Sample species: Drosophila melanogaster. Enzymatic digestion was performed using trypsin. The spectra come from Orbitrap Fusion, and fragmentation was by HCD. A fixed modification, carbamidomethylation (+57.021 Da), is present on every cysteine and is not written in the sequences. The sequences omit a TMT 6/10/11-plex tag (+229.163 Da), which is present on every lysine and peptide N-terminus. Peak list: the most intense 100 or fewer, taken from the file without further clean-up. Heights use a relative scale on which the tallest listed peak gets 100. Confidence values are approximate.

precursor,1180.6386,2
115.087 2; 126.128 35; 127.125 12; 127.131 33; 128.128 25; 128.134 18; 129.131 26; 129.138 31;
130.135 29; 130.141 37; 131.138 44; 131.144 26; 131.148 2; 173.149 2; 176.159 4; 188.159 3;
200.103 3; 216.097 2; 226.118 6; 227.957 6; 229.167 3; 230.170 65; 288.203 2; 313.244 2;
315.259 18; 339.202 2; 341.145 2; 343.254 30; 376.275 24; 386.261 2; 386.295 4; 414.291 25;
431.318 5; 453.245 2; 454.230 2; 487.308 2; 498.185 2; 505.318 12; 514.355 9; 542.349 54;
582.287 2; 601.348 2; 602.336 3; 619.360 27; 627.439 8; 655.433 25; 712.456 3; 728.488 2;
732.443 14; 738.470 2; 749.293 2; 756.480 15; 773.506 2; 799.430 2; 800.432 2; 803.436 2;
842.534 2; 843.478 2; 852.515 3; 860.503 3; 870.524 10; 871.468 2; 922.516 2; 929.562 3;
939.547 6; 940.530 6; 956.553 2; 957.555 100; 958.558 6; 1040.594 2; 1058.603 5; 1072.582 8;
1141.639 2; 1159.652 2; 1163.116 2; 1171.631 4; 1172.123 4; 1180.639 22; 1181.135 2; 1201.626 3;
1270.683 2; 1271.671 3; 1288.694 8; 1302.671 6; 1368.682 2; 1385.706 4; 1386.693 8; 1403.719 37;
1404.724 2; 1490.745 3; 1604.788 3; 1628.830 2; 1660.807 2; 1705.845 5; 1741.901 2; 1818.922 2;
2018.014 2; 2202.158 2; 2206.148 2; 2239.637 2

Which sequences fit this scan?
IAQITNSTTEDPQINEK
ID confidence: 99%

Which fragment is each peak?
b7 (957.56) | tag ion (230.17) | b3 (542.35) | reporter ion (131.14) | reporter ion (130.14) | b11 (1403.72) | reporter ion (126.13) | reporter ion (127.13) | reporter ion (129.14) | b1 (343.25) | reporter ion (130.14) | y3 (619.36) | reporter ion (129.13) | reporter ion (131.14) | b2 (414.29) | b4 (655.43) | reporter ion (128.13) | y1 (376.28) | precursor²⁺ (1180.64) | a1 (315.26) | reporter ion (128.13) | b5 (756.48) | y4 (732.44) | reporter ion (127.13) | y2 (505.32) | b6 (870.52) | a3 (514.36) | a4 (627.44) | b10 (1288.69) | b11-NH3 (1386.69) | y7 (1072.58) | b7-H2O (939.55) | b7-NH3 (940.53) | b7+i (958.56) | y9 (1302.67) | int PQ (226.12) | y13 (1705.85) | b8 (1058.60) | precursor-H2O²⁺+i (1172.12) | a2 (386.30) | b11-H2O (1385.71) | precursor-H2O²⁺ (1171.63) | y5 (860.50) | y11 (1490.75) | y8 (1201.63) | int AQ (200.10) | a7 (929.56) | y12 (1604.79) | b10-NH3 (1271.67) | y3-NH3 (602.34) | b6-H2O (852.52) | b11+i (1404.72) | int PQI (339.20) | b10-H2O (1270.68) | int PQIN (453.25) | int PQINE (582.29) | b8-H2O (1040.59) | a6 (842.53) | y14 (1818.92) | y16 (2018.01) | b5-H2O (738.47) | precursor²⁺+i (1181.14) | b13 (1628.83) | y5-NH3 (843.48) | y2-H2O (487.31) | b9 (1159.65) | int TN (216.10) | a5 (728.49) | y3-H2O (601.35) | reporter ion (131.15) | b9-H2O (1141.64) | int DPQI (454.23) | b14 (1741.90) | int DPQ (341.15)